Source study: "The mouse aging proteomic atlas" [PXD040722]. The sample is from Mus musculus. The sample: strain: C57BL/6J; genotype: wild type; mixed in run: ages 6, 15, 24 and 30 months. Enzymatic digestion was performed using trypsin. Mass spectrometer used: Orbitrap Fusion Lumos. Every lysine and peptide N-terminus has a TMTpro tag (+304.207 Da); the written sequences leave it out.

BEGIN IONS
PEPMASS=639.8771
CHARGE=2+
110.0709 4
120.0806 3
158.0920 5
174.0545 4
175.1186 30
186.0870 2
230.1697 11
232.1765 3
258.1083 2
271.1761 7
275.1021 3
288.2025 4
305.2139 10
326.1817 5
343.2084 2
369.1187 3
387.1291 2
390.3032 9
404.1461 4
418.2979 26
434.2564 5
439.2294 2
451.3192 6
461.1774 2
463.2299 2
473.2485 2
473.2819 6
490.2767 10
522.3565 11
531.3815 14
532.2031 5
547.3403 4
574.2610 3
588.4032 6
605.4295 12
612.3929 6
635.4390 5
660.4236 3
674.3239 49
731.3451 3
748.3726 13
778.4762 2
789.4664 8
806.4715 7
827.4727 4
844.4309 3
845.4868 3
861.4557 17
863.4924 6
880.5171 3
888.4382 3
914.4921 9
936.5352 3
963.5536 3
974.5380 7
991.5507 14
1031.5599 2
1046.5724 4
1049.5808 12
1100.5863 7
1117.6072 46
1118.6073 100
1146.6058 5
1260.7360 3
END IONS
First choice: LIGW[+31.9898]GQIR (probable, 90%)
Modified residues: dioxidation on W4
Calculated monoisotopic mass: 1277.7417 Da
Precursor error: -1.6 ppm
Intensity explained: 42%
Bonds covered: 7 of 7
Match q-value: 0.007
Annotated peaks: 158.0920 [y1-NH3], 175.1186 [y1], 271.1761 [y2-NH3], 288.2025 [y2], 305.2139 [intact tag], 390.3032 [a1], 418.2979 [b1], 461.1774 [int(GW[+31.9898]GQ)], 473.2819 [y4], 531.3815 [b2], 588.4032 [b3], 674.3239 [y5-NH3], 731.3451 [y6-NH3], 748.3726 [y6], 778.4762 [a4], 806.4715 [b4], 844.4309 [y7-NH3], 845.4868 [b5-H2O], 861.4557 [y7], 863.4924 [b5], 963.5536 [a6], 991.5507 [b6]